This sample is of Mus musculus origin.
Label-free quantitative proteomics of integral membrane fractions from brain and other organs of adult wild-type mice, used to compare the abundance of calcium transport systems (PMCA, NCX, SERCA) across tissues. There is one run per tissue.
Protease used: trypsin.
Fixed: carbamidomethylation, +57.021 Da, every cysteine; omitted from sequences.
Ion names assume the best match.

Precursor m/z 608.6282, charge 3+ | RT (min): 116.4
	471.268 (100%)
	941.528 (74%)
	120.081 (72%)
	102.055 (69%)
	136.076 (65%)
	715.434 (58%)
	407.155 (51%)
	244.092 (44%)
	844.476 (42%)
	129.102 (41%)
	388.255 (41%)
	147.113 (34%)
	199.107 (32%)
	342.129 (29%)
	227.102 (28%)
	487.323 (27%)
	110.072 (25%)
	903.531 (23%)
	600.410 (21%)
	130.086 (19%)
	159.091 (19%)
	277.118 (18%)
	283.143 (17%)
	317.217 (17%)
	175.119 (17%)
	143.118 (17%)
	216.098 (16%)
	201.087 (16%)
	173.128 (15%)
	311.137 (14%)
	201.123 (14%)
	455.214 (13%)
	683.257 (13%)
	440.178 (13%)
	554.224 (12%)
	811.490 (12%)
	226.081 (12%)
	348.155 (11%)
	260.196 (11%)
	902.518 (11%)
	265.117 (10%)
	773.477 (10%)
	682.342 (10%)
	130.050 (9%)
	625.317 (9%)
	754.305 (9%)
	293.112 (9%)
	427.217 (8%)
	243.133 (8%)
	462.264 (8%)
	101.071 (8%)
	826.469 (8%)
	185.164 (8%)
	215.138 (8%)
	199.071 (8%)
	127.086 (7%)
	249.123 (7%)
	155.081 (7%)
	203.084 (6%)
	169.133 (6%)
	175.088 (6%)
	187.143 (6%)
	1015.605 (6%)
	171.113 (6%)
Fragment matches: 147.113 y1+; 260.196 y2+; 317.217 y3+; 388.255 y4+; 487.323 y5+; 600.410 y6+; 715.434 y7+; 844.476 y8+; 941.528 y9+; 471.268 y9++; 244.092 b2+; 407.155 b3+; 554.224 b4+; 754.305 b6+; 129.102 y1-H2O+; 130.086 y1-NH3+; 826.469 y8-H2O+; 462.264 y9-H2O++; 226.081 b2-H2O+; 216.098 a2+; 143.118 int. VA-CO; 171.113 int. VA; 199.107 int. EP-CO; 201.087 int. EA; 227.102 int. EP; 249.123 int. FE-CO; 265.117 int. EY-CO; 277.118 int. FE; 283.143 int. YF-CO; 293.112 int. EY; 311.137 int. YF; 342.129 int. PED; 348.155 int. FEA; 440.178 int. EYF; 455.214 int. PEDL; 625.317 int. PEDLVA; 102.055 immonium E; 120.081 immonium F; 136.076 immonium Y
Proposed peptide: NEYFEAEPEDLVAGIK, 99%
Modified residues: none | Calculated mass: 1822.8625 Da | Precursor error: +0.1 ppm | Intensity explained: 80% | Protein match: Phospholipid-transporting ATPase ABCA3 (Abca3, Q8R420) | Protein positions: 516-531 | Protein's organism: Mus musculus | Observed mass: 1822.863 Da | Order not fixed by the main ion series: N1-E2, E5-A6